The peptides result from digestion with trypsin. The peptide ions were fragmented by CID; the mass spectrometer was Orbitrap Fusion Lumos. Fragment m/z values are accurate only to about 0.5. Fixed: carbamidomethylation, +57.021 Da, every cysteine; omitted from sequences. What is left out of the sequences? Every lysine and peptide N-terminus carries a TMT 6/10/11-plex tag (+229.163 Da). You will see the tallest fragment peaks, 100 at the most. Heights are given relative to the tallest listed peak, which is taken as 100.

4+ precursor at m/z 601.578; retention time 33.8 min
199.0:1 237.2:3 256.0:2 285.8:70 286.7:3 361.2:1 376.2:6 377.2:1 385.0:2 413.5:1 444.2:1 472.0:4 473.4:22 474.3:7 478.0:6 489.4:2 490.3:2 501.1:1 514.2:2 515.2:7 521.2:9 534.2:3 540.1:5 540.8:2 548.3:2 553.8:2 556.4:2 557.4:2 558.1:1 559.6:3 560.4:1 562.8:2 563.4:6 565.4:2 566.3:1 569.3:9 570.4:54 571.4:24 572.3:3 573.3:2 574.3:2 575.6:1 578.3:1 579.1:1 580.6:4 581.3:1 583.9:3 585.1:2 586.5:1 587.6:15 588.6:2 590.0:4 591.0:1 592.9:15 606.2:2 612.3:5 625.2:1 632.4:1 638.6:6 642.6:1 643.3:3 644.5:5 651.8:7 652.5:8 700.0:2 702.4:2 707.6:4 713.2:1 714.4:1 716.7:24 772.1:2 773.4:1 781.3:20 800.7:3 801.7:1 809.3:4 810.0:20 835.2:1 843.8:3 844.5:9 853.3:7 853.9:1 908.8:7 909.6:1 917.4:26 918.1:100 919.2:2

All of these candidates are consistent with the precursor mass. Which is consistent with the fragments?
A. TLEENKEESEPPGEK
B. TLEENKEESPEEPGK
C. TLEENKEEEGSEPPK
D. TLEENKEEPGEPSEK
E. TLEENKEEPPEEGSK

TLEENKEEEGSEPPK (C). Per candidate, the matched b and y ions number 8 for A, 7 for B, 16 for C, 7 for D and 7 for E.

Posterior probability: 99%
Peak assignments:
y3 2+ 285.8
y1 376.2
y1 isotope 377.2
y2 473.4
y2 isotope 474.3
y3 570.4
y3 isotope 571.4
b6 2+ 587.6
b7 2+ 651.8
b4 702.4
b8 2+ 716.7
b9 2+ 781.3
b12 2+ 917.4